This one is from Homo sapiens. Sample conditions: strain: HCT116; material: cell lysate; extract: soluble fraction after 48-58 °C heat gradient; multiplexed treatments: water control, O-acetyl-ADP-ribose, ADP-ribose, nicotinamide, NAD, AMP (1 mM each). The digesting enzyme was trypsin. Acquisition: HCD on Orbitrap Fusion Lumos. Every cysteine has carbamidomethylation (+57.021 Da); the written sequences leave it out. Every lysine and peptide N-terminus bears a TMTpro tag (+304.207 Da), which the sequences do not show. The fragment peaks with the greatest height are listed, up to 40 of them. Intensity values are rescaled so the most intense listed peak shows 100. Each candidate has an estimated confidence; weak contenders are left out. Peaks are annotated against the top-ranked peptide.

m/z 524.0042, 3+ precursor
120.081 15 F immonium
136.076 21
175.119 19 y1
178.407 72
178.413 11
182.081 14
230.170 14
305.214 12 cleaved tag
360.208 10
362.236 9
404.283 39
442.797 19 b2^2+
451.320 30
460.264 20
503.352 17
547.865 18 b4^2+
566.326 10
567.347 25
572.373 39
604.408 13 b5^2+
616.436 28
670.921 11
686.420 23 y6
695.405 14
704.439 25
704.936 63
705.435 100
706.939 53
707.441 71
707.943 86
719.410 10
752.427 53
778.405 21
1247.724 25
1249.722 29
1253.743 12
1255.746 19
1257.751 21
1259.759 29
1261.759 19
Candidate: FKPILSTR
Match probability: 0.65
Alternative assignments: n/a
Precursor neutral mass: 1568.991 Da